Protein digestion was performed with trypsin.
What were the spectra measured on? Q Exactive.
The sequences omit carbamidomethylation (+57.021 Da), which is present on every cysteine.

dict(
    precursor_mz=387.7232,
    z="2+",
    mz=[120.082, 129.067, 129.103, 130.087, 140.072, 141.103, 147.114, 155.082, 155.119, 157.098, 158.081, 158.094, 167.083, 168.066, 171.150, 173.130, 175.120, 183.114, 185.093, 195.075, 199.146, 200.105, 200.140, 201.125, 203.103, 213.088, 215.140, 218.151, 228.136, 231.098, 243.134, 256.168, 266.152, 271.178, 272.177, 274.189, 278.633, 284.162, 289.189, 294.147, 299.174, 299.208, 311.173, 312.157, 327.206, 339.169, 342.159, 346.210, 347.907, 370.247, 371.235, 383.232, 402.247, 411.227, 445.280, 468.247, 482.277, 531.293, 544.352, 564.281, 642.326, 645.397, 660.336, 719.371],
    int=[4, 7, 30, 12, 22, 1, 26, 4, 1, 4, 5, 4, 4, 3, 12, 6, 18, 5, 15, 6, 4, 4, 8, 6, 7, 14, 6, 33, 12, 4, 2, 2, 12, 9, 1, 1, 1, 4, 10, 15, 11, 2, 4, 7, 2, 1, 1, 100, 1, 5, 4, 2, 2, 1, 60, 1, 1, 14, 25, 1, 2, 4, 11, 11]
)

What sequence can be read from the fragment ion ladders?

The precursor ion at m/z 387.7232 carries charge 2+, so its neutral mass is 773.432 Da.

In the y series, reading runs from the C-terminus and begins at water plus a proton (19.018):
y1 147.114: +128.096 = K
y2 218.151: +71.037 = A
y3 289.189: +71.038 = A
y4 346.210: +57.021 = G
y5 445.280: +99.070 = V
y6 544.352: +99.072 = V
y7 645.397: +101.045 = T
Mass difference, last y ion to MH+: 129.04 = E

Sequence matched: ETVVGAAK (theoretical mass 773.428 Da).

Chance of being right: 99%
Peak labels: 147.114 = y1 | 218.151 = y2 | 289.189 = y3 | 346.210 = y4 | 445.280 = y5 | 544.352 = y6 | 645.397 = y7 | 231.098 = b2 | 129.103 = y1-H2O | 130.087 = y1-NH3 | 200.140 = y2-H2O | 201.125 = y2-NH3 | 271.178 = y3-H2O | 213.088 = b2-H2O | 312.157 = b3-H2O | 411.227 = b4-H2O | 468.247 = b5-H2O | 203.103 = a2 | 129.067 = int. GA | 157.098 = int. VG | 171.150 = int. VV-CO | 199.146 = int. VV | 200.105 = int. GAA | 228.136 = int. VGA | 256.168 = int. VVG | 299.174 = int. VGAA | 327.206 = int. VVGA